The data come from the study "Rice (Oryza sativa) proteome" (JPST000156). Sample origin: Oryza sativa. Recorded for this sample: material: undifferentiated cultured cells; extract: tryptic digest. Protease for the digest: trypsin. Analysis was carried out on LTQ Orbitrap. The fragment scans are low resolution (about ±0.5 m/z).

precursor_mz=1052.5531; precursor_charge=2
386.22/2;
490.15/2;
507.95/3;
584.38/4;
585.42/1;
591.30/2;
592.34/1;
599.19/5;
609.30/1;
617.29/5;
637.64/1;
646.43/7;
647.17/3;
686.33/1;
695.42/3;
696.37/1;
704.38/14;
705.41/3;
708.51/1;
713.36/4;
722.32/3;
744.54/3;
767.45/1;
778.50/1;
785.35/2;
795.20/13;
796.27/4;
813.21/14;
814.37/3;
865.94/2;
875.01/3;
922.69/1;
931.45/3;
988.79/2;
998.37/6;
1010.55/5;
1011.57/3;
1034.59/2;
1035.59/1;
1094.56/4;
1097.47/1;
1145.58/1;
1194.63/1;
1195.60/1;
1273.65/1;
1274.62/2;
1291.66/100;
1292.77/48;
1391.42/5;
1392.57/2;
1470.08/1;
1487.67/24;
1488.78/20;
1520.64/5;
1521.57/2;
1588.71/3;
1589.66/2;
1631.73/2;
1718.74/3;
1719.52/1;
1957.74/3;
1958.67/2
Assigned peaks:
584.38 → y6
713.36 → y7
1010.55 → y10
1291.66 → y13
646.43 → y13++
1487.67 → y15
744.54 → y15++
1588.71 → y16
875.01 → y17++
931.45 → y18++
617.29 → b5
813.21 → b7
1094.56 → b10
1391.42 → b13
1520.64 → b14
1718.74 → b16
695.42 → y7-H2O
599.19 → b5-H2O
795.20 → b7-H2O or y16++
585.42 → y6 iso1
814.37 → b7 iso1
1011.57 → y10 iso1
1292.77 → y13 iso1
1392.57 → b13 iso1
1488.78 → y15 iso1
1521.57 → b14 iso1
1589.66 → y16 iso1
Match: ELLC[Carbamidomethyl]TPVPPSPTVEPTPAAK
Confidence: confident
Chemical formula: C94H154N22O30S
Error: -0.3 ppm
From protein: Allene oxide cyclase, chloroplastic (AOC, Q75KD7)
Position in protein: 208-227
Residues whose order the peaks leave open: E1-L2, P6-V7, P8-S10, P11-V13, P15-T16, P17-K20